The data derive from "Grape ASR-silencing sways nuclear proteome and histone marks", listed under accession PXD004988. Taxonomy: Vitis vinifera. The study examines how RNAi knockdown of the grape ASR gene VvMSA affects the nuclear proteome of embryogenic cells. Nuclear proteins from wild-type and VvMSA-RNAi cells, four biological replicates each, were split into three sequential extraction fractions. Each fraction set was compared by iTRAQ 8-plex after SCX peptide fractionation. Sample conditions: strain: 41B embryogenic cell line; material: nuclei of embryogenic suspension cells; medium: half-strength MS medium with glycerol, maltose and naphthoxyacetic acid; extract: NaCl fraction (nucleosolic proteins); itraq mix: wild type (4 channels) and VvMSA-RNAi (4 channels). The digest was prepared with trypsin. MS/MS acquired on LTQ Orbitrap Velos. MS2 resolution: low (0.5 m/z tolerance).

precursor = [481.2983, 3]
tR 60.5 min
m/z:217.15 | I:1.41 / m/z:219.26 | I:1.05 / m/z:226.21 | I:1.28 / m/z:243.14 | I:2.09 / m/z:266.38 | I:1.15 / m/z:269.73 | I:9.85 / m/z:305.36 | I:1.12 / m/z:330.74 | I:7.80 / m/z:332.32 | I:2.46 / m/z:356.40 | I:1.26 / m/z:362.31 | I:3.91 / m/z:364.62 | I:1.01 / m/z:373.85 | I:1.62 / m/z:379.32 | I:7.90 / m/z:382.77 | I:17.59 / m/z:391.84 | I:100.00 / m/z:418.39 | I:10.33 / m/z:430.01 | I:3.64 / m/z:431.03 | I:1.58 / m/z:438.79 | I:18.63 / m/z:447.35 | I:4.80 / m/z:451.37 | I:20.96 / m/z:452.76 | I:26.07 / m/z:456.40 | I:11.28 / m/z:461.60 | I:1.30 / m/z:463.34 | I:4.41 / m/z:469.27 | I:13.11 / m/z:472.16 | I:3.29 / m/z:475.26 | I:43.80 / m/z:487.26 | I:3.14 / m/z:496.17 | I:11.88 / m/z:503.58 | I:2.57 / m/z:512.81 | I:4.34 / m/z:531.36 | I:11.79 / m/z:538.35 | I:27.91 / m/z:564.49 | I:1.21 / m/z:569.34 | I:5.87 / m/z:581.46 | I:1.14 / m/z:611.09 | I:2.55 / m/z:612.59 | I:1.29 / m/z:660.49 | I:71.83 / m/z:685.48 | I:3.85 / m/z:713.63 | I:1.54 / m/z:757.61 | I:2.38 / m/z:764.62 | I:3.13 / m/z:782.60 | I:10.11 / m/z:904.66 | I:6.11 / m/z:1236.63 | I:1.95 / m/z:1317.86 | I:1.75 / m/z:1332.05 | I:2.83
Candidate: [+304.2054]-LLEPFSK[+304.2054] - toss-up, 60%; alternatively [+304.2054]-ILEPFSK[+304.2054] - toss-up, 40%
Precursor neutral mass: 1440.873 Da
Ion assignments (best match):
m/z:217.15 | I:1.41 | annotation:? / m/z:219.26 | I:1.05 | annotation:? / m/z:226.21 | I:1.28 | annotation:? / m/z:243.14 | I:2.09 | annotation:? / m/z:266.38 | I:1.15 | annotation:? / m/z:269.73 | I:9.85 | annotation:y2++ / m/z:305.36 | I:1.12 | annotation:? / m/z:330.74 | I:7.80 | annotation:b3++ / m/z:332.32 | I:2.46 | annotation:? / m/z:356.40 | I:1.26 | annotation:? / m/z:362.31 | I:3.91 | annotation:? / m/z:364.62 | I:1.01 | annotation:? / m/z:373.85 | I:1.62 | annotation:? / m/z:379.32 | I:7.90 | annotation:b4++ / m/z:382.77 | I:17.59 | annotation:y4-H2O++ / m/z:391.84 | I:100.00 | annotation:y4++ / m/z:418.39 | I:10.33 | annotation:b1+ / m/z:430.01 | I:3.64 | annotation:? / m/z:431.03 | I:1.58 | annotation:? / m/z:438.79 | I:18.63 | annotation:? / m/z:447.35 | I:4.80 | annotation:y5-H2O++ / m/z:451.37 | I:20.96 | annotation:y1+ / m/z:452.76 | I:26.07 | annotation:b5++ / m/z:456.40 | I:11.28 | annotation:y5++ / m/z:461.60 | I:1.30 | annotation:? / m/z:463.34 | I:4.41 | annotation:? / m/z:469.27 | I:13.11 | annotation:? / m/z:472.16 | I:3.29 | annotation:? / m/z:475.26 | I:43.80 | annotation:parent-H2O+++ / m/z:487.26 | I:3.14 | annotation:b6-H2O++ / m/z:496.17 | I:11.88 | annotation:b6++ / m/z:503.58 | I:2.57 | annotation:a2+ / m/z:512.81 | I:4.34 | annotation:y6++ / m/z:531.36 | I:11.79 | annotation:b2+ / m/z:538.35 | I:27.91 | annotation:y2+ / m/z:564.49 | I:1.21 | annotation:? / m/z:569.34 | I:5.87 | annotation:? / m/z:581.46 | I:1.14 | annotation:? / m/z:611.09 | I:2.55 | annotation:? / m/z:612.59 | I:1.29 | annotation:? / m/z:660.49 | I:71.83 | annotation:b3+ / m/z:685.48 | I:3.85 | annotation:y3+ / m/z:713.63 | I:1.54 | annotation:? / m/z:757.61 | I:2.38 | annotation:b4+ / m/z:764.62 | I:3.13 | annotation:? / m/z:782.60 | I:10.11 | annotation:y4+ / m/z:904.66 | I:6.11 | annotation:b5+ / m/z:1236.63 | I:1.95 | annotation:? / m/z:1317.86 | I:1.75 | annotation:? / m/z:1332.05 | I:2.83 | annotation:?